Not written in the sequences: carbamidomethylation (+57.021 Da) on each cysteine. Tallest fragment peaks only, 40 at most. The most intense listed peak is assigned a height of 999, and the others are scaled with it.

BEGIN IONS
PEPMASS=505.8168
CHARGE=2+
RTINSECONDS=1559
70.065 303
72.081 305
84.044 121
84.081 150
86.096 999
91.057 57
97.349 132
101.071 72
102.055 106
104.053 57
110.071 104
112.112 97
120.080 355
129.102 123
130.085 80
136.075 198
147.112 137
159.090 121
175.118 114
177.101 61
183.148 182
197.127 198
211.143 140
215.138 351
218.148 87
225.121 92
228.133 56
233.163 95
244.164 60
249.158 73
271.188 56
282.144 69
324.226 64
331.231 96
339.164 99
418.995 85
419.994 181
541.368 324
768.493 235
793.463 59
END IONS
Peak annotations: {"y1": 147.112, "y2": 218.148, "y3": 331.231, "y5": 541.368, "y5++": 271.188, "y8": 768.493, "y1-H2O": 129.102, "y1-NH3": 130.085, "b2-H2O": 225.121, "b3-H2O": 282.144, "b4-H2O": 339.164, "a1": 102.055, "a2": 215.138, "int. LP-CO": 183.148, "int. LP": 211.143, "int. LGG": 228.133, "int. LPI": 324.226, "Imm-P": 70.065, "Imm-E-H2O": 84.044, "Imm-K-NH3": 84.081, "Imm-L/I": 86.096}
Ranking: {"ELGGLPIIAK": 0.99}
Mods: none
Chemical formula: C47H83N11O13
Theoretical neutral mass: 1009.6172 Da
Mass error: +1.8 ppm
Bonds covered: 5 of 9
Source protein: Armadillo repeat containing X-linked 1 (ARMCX1, A0A8I3NZT4)
Taxon: Canis lupus
Neutral mass: 1009.619 Da

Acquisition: The sample derives from Canis lupus lupus. Sample details: material: periodontal ligament stem cells. Digest: trypsin. Acquisition instrument: Q Exactive.